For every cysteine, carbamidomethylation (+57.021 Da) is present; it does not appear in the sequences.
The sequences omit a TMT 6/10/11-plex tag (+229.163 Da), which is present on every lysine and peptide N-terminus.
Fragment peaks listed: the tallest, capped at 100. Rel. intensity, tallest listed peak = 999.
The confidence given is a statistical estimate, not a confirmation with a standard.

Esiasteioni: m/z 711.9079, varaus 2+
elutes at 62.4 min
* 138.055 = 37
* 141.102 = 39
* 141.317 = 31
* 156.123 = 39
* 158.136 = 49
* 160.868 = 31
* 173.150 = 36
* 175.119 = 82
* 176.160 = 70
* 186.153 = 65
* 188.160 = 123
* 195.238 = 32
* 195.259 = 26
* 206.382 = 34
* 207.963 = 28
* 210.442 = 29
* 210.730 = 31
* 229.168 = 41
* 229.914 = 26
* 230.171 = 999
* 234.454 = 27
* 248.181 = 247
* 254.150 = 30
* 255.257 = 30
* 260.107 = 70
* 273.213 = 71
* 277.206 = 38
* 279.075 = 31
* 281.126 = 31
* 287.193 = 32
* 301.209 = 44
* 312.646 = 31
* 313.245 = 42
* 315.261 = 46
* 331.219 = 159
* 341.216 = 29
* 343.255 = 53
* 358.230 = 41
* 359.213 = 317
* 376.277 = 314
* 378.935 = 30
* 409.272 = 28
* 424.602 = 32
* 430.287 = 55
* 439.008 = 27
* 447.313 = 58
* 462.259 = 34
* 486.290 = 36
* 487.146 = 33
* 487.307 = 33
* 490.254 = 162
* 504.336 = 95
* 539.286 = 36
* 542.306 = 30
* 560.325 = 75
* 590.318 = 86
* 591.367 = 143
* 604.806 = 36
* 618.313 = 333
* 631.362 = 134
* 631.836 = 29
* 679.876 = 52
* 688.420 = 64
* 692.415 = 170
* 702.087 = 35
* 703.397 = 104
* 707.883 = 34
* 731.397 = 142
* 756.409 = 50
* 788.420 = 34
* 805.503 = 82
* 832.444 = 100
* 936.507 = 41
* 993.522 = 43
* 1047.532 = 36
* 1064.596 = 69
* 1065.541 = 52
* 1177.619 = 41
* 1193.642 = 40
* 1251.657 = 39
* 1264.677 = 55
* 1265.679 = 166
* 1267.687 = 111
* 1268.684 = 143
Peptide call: EMQLTSQK (high)
Calculated mass: 1421.7954 Da; Matched intensity: 50%; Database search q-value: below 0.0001; Protein match: Citron Rho-interacting kinase (Cit, P49025); Location: 1043-1050; Taxon: Mus musculus
Marked peaks:
230.171  tag ion
331.219  a1+
359.213  b1+
376.277  y1+
462.259  a2+
487.307  y2-NH3+
490.254  b2+
504.336  y2+
590.318  a3+
591.367  y3+
618.313  b3+
692.415  y4+
703.397  p-NH3++
731.397  b4+
805.503  y5+
832.444  b5+
1047.532  b7+
1064.596  y7+

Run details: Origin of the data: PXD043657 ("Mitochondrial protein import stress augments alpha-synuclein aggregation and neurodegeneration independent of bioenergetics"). organism=Mus musculus. Conditions of this sample: material: spinal cord, Triton X-100 insoluble fraction; extract: 0.5% Triton X-100 insoluble fraction. For digestion, trypsin was used. Mass spectrometer: Orbitrap Fusion Lumos.